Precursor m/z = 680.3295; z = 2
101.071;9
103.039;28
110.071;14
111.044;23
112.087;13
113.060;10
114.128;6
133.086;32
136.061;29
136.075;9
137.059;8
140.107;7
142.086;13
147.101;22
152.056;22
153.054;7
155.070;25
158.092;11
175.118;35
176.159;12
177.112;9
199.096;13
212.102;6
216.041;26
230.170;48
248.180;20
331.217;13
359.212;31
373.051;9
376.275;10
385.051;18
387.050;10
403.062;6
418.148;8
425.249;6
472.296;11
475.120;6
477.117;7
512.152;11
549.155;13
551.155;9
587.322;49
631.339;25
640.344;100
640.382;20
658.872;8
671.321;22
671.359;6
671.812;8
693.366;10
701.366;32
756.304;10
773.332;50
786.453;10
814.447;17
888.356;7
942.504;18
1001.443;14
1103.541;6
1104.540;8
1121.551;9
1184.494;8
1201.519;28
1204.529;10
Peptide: (tmt)-ELDNLQY(ph)R
Conf.: 99%
Chemical formula: C53[13C]4H92N14[15N]O21P
Theoretical neutral mass: 1358.6434 Da
Intensity explained: 43%
Bonds covered: 7 of 7
Neutral mass: 1358.644 Da
Order taken from the database: none
Labelled peaks:
| m/z | ion |
|---|---|
| 773.33 | y5 |
| 587.32 | b3 |
| 230.17 | tag ion |
| 175.12 | y1 |
| 701.37 | b4 |
| 359.21 | b1 |
| 216.04 | imm(Y(ph)) |
| 631.34 | precursor-H3PO4^2+ |
| 671.32 | precursor-H2O^2+ |
| 942.50 | b6 |
| 814.45 | b5 |
| 1001.44 | y7 |
| 331.22 | a1 |
| 112.09 | imm(R-NH3) |
| 472.30 | b2 |
| 158.09 | y1-NH3 |
| 756.30 | y5-NH3 |
| 786.45 | a5 |
| 101.07 | imm(Q) |
| 136.08 | imm(Y) |
| 671.81 | precursor-NH3^2+ |
| 418.15 | y2 |
| 888.36 | y6 |

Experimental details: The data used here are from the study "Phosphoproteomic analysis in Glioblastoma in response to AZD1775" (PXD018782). Organism: Homo sapiens. Sample details: strain: patient-derived xenograft line GBM12; material: glioblastoma xenograft tumour tissue; health: glioblastoma; method: TMT5plex labelling. Protease for the digest: trypsin. The method of fragmentation was HCD.